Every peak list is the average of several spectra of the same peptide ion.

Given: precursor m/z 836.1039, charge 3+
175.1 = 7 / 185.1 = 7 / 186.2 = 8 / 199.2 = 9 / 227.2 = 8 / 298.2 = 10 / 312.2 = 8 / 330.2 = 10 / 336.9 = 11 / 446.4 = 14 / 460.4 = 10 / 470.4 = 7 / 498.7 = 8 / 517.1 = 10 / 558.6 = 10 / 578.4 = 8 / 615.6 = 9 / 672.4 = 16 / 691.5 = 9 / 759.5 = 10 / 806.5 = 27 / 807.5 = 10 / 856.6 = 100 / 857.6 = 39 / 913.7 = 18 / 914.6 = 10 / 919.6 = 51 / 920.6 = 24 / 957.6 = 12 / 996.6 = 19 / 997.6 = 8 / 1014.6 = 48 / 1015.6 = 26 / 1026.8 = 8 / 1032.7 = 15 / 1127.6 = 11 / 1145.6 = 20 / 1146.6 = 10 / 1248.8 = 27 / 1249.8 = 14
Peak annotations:
mz,ion
175.1,y1 +R
446.4,y4 +AIS
672.4,y6 +PE
336.9,y6^2
759.5,y7 +S
856.6,y8 +P
957.6,y9 +T
1014.6,y10 +G
1145.6,y11 +M
578.4,b5
691.5,b6 +L
806.5,b7 +D
919.6,b8 +I
460.4,b8^2
1032.7,b9 +I
517.1,b9^2
1248.8,b11 +TD
470.4,y9-H2O^2
996.6,y10-H2O
1127.6,y11-H2O
186.2,a2
807.5,b7 M+1
857.6,y8 M+1
920.6,b8 M+1
1015.6,y10 M+1
1146.6,y11 M+1
1249.8,b11 M+1
Hits:
1. NVVHQLDIITDLMGTPSPEAISR (0.99)
Bond coverage: 14 of 22 | Residues the ladder does not order: N1-Q5, T10-D11, P18-E19, A20-S22

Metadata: Taxonomy: Zea mays. These are HCD spectra. Fragment m/z values are accurate only to about 0.5.